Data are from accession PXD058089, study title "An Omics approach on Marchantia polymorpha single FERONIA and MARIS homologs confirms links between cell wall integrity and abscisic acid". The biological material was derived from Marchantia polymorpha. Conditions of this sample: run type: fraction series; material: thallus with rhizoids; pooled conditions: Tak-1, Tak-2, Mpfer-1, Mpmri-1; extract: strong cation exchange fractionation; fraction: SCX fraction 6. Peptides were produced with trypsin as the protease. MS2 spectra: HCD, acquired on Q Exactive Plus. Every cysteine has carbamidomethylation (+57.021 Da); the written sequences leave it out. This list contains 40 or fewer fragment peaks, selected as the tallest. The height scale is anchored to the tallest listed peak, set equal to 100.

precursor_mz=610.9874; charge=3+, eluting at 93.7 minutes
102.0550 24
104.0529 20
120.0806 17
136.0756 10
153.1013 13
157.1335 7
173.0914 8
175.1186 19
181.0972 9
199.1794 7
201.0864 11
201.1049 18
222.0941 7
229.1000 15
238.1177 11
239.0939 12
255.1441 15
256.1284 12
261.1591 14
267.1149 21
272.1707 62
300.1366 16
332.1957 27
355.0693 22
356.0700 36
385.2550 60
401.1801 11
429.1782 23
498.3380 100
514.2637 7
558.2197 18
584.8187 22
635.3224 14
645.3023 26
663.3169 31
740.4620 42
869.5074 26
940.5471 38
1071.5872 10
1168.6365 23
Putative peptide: MYGPTIPMAEEILIPR, probability 99%
Mods: none
Calculated mass: 1829.9420 Da
Error: -0.9 ppm
Share of listed intensity explained: 79%
Bond coverage: 9 of 15
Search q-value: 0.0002
Precursor neutral mass: 1829.940 Da
Explained peaks:
- imm(E), 102.0550
- imm(M), 104.0529
- imm(Y), 136.0756
- AE-CO internal, 173.0914
- y1, 175.1186
- AE internal, 201.0864
- PM-CO internal, 201.1049
- PM internal, 229.1000
- GPT-H2O internal, 238.1177
- y2-NH3, 255.1441
- GPT internal, 256.1284
- a2, 267.1149
- y2, 272.1707
- PMA internal, 300.1366
- y3, 385.2550
- PMAE internal, 429.1782
- y4, 498.3380
- PMAEE internal, 558.2197
- y10++, 584.8187
- a6, 635.3224
- b6-H2O, 645.3023
- b6, 663.3169
- y6, 740.4620
- y7, 869.5074
- y8, 940.5471
- y9, 1071.5872
- y10, 1168.6365